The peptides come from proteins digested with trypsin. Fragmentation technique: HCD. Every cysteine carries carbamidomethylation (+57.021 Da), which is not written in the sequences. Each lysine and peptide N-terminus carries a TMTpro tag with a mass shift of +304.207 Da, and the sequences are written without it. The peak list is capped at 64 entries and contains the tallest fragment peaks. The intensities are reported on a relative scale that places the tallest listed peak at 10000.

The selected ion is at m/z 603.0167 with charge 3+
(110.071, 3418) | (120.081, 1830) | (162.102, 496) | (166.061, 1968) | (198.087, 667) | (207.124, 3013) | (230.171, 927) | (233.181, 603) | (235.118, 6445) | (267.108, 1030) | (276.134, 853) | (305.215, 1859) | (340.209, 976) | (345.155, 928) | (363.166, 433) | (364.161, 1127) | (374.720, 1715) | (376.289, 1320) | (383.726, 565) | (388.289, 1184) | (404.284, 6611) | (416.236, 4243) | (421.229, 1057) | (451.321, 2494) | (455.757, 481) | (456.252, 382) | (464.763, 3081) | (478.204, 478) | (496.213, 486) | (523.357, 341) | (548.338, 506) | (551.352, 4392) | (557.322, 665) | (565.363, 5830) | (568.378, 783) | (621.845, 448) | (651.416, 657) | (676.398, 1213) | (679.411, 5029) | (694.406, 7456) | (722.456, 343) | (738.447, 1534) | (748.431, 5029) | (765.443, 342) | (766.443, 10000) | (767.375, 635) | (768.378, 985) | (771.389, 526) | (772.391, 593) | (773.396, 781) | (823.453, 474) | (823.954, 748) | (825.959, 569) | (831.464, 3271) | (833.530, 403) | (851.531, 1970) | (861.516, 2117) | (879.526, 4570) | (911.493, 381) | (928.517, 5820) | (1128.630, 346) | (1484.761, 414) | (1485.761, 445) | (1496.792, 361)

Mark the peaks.
110.07 (imm. H), 120.08 (imm. F), 207.12 (internal PH-CO), 235.12 (internal PH), 267.11 (internal HE), 276.13 (internal FQ), 305.22 (whole tag), 345.16 (internal FQS-H2O), 363.17 (internal FQS), 364.16 (internal PHE), 376.29 (a1), 404.28 (b1), 416.24 (y4²⁺), 451.32 (y1), 455.76 (y5-H2O²⁺), 456.25 (y5-NH3²⁺), 464.76 (y5²⁺), 478.20 (internal PHEN), 523.36 (a2), 548.34 (y2-NH3), 551.35 (b2), 557.32 (b7²⁺), 565.36 (y2), 621.85 (b8²⁺), 651.42 (a3), 676.40 (y3-H2O), 679.41 (b3), 694.41 (y3), 738.45 (a4), 748.43 (b4-H2O), 766.44 (b4), 831.46 (y4), 851.53 (a5), 861.52 (b5-H2O), 879.53 (b5), 911.49 (y5-NH3), 928.52 (y5), 1128.63 (y7)

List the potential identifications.
VFQSLPHENK [very high]

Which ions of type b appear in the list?
b1, b2, b3, b4, b5, b7 and b8.